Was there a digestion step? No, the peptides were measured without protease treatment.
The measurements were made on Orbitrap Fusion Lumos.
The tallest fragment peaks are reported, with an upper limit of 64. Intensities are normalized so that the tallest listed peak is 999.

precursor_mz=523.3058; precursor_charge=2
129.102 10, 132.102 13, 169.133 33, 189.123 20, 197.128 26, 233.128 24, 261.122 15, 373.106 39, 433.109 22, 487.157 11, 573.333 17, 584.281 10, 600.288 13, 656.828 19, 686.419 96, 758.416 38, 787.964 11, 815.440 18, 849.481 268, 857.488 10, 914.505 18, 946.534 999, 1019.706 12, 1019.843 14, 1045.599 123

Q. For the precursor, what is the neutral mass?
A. The calculation (m/z − 1.00728) × 2 returns 1044.597 Da.

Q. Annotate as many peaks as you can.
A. 132.102 (y1), 189.123 (y2), 573.333 (y5), 686.419 (y6), 849.481 (y7), 946.534 (y8), 197.128 (b2), 857.488 (b7), 914.505 (b8), 169.133 (a2), 1045.599 (p), 233.128 (internal PY-CO), 261.122 (internal PY), 758.416 (internal PYLRDL)

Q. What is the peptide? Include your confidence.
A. {"VPYLRDLGL": "confident"}

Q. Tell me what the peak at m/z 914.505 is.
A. m/z: 914.505 | Ion: b8 | Description: the first 8 residues (VPYLRDLG), charge 1+

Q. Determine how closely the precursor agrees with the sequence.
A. Computed m/z 523.3057, giving +0.3 ppm error.

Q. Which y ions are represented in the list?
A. y1, y2, y5, y6, y7 and y8.